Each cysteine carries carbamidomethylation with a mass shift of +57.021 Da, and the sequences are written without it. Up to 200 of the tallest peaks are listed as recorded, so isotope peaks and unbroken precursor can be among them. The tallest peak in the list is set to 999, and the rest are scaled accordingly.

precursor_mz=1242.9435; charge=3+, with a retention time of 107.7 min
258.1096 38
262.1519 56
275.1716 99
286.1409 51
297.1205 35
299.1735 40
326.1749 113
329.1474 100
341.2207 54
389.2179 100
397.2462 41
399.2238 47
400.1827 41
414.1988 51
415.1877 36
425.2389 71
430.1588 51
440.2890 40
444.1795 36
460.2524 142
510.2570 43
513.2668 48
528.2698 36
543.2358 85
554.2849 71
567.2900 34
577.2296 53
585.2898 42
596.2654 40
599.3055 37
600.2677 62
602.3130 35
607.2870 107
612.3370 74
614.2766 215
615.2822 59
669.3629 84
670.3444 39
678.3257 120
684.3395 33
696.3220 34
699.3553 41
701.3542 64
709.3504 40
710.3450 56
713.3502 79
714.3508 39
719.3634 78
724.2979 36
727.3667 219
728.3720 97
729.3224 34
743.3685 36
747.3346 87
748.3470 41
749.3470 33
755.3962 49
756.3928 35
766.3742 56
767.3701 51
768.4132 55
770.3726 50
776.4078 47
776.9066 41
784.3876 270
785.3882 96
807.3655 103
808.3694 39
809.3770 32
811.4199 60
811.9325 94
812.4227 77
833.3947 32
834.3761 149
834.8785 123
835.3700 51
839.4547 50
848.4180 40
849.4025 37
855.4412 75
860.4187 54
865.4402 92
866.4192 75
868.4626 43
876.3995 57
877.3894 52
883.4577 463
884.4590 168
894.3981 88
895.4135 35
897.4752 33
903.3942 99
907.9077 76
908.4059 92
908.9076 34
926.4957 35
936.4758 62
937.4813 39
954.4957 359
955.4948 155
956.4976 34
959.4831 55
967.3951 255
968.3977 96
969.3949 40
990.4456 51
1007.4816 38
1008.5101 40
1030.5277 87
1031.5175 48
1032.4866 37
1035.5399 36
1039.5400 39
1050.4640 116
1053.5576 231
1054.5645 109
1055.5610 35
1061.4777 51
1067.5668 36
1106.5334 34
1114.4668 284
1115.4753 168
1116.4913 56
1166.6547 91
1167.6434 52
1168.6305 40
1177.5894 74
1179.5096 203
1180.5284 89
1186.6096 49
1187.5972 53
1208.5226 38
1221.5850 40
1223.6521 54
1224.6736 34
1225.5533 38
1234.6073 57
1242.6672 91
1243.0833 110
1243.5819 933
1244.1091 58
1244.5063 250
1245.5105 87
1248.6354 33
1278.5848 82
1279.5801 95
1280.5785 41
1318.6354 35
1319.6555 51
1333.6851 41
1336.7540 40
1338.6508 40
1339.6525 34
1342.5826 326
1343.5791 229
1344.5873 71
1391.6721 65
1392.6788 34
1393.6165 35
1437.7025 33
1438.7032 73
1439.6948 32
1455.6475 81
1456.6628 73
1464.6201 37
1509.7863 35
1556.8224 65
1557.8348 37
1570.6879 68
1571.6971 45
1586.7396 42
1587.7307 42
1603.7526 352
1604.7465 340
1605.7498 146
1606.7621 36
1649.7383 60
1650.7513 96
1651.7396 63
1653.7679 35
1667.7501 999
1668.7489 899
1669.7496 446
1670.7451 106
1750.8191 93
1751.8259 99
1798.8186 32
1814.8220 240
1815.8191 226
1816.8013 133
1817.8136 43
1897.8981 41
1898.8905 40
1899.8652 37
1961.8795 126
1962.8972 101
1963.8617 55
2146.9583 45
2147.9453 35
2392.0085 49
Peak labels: 275.1716 [y3] | 389.2179 [y4] | 460.2524 [y5] | 607.2870 [y6] | 678.3257 [y7] | 807.3655 [y8] | 967.3951 [y9] | 1114.4668 [y10] | 1342.5826 [y12] | 1455.6475 [y13] | 1570.6879 [y14] | 1667.7501 [y15] | 834.3761 [y15^2+] | 1814.8220 [y16] | 907.9077 [y16^2+] | 1961.8795 [y17] | 2146.9583 [y19] | 286.1409 [b3] | 414.1988 [b4] | 543.2358 [b5] | 614.2766 [b6] | 727.3667 [b7] | 784.3876 [b8] | 883.4577 [b9] | 954.4957 [b10] | 1053.5576 [b11] | 1166.6547 [b12] | 1223.6521 [b13] | 1336.7540 [b14] | 743.3685 [y8-CH4SO] | 903.3942 [y9-CH4SO] | 1050.4640 [y10-CH4SO] | 1179.5096 [y11-CH4SO] | 1278.5848 [y12-CH4SO] | 1391.6721 [y13-CH4SO] | 1603.7526 [y15-CH4SO] | 1649.7383 [y15-H2O] | 1750.8191 [y16-CH4SO] | 596.2654 [b6-H2O] | 709.3504 [b7-H2O] | 710.3450 [b7-NH3] | 766.3742 [b8-H2O] | 865.4402 [b9-H2O] | 866.4192 [b9-NH3] | 936.4758 [b10-H2O] | 1035.5399 [b11-H2O] | 756.3928 [a8] | 926.4957 [a10] | 258.1096 [internal QE] | 299.1735 [internal VAQ] | 329.1474 [internal AQE] | 341.2207 [internal ALGV] | 399.2238 [internal IGID] | 400.1827 [internal AQEA] | 425.2389 [internal PDIV] | 430.1588 [internal DEGQ] | 554.2849 [internal PDIVE] | 701.3542 [internal PDIVEF] | 615.2822 [b6 13C] | 728.3720 [b7 13C] | 785.3882 [b8 13C] | 808.3694 [y8 13C] | 809.3770 [y8 13C2] | 834.8785 [y15^2+ 13C] | 884.4590 [b9 13C] | 908.4059 [y16^2+ 13C] | 908.9076 [y16^2+ 13C2] | 937.4813 [b10-H2O 13C] | 955.4948 [b10 13C] | 956.4976 [b10 13C2] | 968.3977 [y9 13C] | 969.3949 [y9 13C2] | 1054.5645 [b11 13C] | 1055.5610 [b11 13C2] | 1115.4753 [y10 13C] | 1279.5801 [y12-CH4SO 13C] | 1280.5785 [y12-CH4SO 13C2] | 1343.5791 [y12 13C] | 1344.5873 [y12 13C2] | 1392.6788 [y13-CH4SO 13C] | 1456.6628 [y13 13C] | 1571.6971 [y14 13C] | 1604.7465 [y15-CH4SO 13C] | 1605.7498 [y15-CH4SO 13C2] | 1606.7621 [y15-CH4SO 13C3] | 1650.7513 [y15-H2O 13C] | 1668.7489 [y15 13C] | 1669.7496 [y15 13C2] | 1670.7451 [y15 13C3] | 1751.8259 [y16-CH4SO 13C] | 1815.8191 [y16 13C] | 1962.8972 [y17 13C] | 2147.9453 [y19 13C]
Hits:
  DVAQEALGVAVIGIDEGQFFPDIVEFCEAM(ox)ANAGK [fairly high]
Modifications: oxidation on M30; Monoisotopic mass: 3725.7593 Da; Error: +13.2 ppm; Explained intensity: 65%; Residues the ladder does not order: D1-A3, D15-E16, G17-Q18, V24-E25, A33-K35

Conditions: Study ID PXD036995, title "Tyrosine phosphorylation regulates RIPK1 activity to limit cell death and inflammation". The material is from Homo sapiens. Sample conditions: strain: HEK293T; material: cells; genotype: overexpression of Flag-tagged human RIPK1; treatment: anti-Flag pull-down of Flag-RIPK1; extract: anti-Flag immunoprecipitate, in-gel tryptic digest. Protein cleavage by trypsin. Instrument = Orbitrap Fusion; fragmentation = HCD.